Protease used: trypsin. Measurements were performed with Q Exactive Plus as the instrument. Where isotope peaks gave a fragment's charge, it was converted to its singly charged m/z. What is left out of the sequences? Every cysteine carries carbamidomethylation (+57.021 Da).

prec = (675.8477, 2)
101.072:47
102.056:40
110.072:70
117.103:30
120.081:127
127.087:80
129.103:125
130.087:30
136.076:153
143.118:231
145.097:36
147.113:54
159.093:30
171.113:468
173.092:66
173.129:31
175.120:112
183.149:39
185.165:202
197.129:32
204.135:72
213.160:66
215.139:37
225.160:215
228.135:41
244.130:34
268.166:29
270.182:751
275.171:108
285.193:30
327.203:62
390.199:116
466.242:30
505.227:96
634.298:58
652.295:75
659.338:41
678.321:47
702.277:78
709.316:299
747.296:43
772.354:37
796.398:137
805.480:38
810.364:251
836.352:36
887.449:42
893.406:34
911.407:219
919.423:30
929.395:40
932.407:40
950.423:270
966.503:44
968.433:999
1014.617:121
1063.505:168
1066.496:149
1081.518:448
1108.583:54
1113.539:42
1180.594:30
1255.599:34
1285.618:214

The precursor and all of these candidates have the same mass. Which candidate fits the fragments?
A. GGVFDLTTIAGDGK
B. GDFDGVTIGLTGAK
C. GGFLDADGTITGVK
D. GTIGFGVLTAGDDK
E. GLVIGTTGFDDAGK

Final answer: E, GLVIGTTGFDDAGK. Matched b and y ions: 2 for A, 2 for B, 1 for C, 2 for D and 14 for E.

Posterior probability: 99%
Fragment annotation: 147.11 = y1 | 204.14 = y2 | 275.17 = y3 | 390.20 = y4 | 505.23 = y5 | 652.30 = y6 | 709.32 = y7 | 810.36 = y8 | 911.41 = y9 | 968.43 = y10 | 1081.52 = y11 | 1180.59 = y12 | 171.11 = b2 | 270.18 = b3 | 129.10 = y1-H2O | 130.09 = y1-NH3 | 893.41 = y9-H2O | 950.42 = y10-H2O | 1063.51 = y11-H2O | 143.12 = a2 | 185.17 = internal-LV-CO | 213.16 = internal-LV | 120.08 = imm(F)